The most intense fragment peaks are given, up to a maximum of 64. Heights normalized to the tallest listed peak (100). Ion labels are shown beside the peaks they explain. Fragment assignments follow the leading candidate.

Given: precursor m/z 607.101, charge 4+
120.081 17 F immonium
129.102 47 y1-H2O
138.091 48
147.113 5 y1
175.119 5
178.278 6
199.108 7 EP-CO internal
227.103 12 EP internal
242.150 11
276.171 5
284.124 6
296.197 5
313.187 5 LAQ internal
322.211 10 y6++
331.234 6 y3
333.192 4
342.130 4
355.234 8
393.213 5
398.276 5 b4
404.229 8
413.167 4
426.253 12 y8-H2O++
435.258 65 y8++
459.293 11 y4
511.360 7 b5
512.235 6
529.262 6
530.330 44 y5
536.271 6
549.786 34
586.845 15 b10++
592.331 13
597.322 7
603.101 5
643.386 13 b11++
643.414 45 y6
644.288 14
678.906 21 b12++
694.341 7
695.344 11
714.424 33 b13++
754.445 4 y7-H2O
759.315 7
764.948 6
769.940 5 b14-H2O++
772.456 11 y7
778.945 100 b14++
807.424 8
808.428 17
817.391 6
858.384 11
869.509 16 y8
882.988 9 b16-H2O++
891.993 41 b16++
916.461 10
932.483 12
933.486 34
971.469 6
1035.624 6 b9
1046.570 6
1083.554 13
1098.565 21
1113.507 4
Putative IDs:
1. KGLVLFTYLHLAAEPELAQALK (very high, 99%)
PTMs: none
Formula: C115H185N27O30
Share of listed intensity explained: 60%
Bonds covered: 14 of 21
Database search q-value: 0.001
Protein match: Alanine dehydrogenase (ald, Q08352)
Taxon: Bacillus subtilis
Measured neutral mass: 2424.375 Da
Order taken from the database: K1-V4, F6-L9, A20-L21

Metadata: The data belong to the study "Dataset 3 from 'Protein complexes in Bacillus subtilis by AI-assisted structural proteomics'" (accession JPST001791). The sample was obtained from Bacillus subtilis subsp. subtilis str. 168. Recorded for this sample: strain: 168; material: cells, soluble proteome; treatment: in-cell crosslinking with DSSO; extract: crosslinked peptides enriched by cation exchange and size exclusion chromatography. The digesting enzyme was trypsin. Instrument for these spectra: Orbitrap Fusion Lumos.